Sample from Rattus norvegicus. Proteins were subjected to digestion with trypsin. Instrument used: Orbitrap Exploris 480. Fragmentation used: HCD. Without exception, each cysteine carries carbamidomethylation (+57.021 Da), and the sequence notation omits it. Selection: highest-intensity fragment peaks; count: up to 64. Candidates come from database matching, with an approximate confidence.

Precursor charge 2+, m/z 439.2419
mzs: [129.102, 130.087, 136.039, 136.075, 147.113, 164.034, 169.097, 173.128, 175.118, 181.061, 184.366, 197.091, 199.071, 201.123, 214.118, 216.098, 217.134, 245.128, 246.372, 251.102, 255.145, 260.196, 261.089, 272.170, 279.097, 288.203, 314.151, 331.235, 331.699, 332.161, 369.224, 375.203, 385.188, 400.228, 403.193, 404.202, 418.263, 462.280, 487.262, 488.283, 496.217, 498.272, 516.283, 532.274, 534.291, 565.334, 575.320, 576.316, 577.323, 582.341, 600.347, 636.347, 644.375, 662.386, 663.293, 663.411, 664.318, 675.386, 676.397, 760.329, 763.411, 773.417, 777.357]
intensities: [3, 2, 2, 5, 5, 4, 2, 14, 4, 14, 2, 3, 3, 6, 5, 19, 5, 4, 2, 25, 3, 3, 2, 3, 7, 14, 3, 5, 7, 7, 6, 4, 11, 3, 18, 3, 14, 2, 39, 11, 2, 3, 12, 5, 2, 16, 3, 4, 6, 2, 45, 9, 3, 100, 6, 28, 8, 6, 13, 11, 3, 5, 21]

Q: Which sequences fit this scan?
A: SQPFSALK
P(correct): 99%

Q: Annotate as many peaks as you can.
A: {"y1-H2O": 129.102, "y1-NH3": 130.087, "y1": 147.113, "b2-NH3": 199.071, "y4-NH3++": 201.123, "b2": 216.098, "y2": 260.196, "internal PFS-H2O": 314.151, "y3": 331.235, "y6++": 331.699, "internal PFS": 332.161, "y4": 418.263, "internal PFSAL": 516.283, "y5": 565.334, "y6-H2O": 644.375, "y6": 662.386, "y7-NH3": 773.417}

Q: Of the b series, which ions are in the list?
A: b2.

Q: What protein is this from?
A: Carboxypeptidase M (Cpm, A6IGT0), residues 382 to 389.

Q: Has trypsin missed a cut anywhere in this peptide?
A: No site was missed.